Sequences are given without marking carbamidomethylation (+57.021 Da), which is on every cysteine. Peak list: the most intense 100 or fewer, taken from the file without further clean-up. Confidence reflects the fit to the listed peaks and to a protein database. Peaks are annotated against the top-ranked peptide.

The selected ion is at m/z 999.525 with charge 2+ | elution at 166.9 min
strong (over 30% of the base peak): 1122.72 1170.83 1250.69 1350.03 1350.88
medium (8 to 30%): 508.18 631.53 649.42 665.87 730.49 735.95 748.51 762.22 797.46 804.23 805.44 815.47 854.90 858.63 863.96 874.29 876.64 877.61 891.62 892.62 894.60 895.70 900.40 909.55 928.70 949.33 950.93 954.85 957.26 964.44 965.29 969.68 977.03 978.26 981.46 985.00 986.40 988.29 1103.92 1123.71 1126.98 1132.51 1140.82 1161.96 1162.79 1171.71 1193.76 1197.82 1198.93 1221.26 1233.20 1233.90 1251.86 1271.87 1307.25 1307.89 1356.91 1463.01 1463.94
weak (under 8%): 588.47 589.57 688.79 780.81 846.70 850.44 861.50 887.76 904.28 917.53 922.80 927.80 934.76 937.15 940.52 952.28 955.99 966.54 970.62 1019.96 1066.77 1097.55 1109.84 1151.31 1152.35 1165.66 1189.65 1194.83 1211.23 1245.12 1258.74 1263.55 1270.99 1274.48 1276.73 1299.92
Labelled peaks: b6 at 649.42 | b7-H2O at 730.49 | b7 at 748.51 | b9-H2O at 858.63 | b9 at 876.64 | y9 at 1122.72 | y9 isotope at 1123.71 | y10 at 1193.76 | y10 isotope at 1194.83 | y11 at 1250.69 | y11 isotope at 1251.86 | y12 at 1350.03 | y12 isotope at 1350.88 | y13 at 1463.01 | y13 isotope at 1463.94
Matches: {"DVTGYIVGANIETYLLEK": "90%"}
PTMs: none; Chemical formula: C91H144N20O30; Explained intensity: 26%; Bond coverage: 5 of 17; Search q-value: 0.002; Cleavage: one end was not made by the enzyme

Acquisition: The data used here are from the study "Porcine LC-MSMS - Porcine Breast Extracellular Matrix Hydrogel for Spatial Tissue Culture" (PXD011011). Organism of origin: Sus scrofa domesticus. Recorded for this sample: material: decellularized breast fatty tissue extracellular matrix. Proteins were digested with trypsin. The mass spectrometer used for acquisition was LTQ Orbitrap Elite. Fragments were measured at unit resolution, so match them within 0.5 m/z.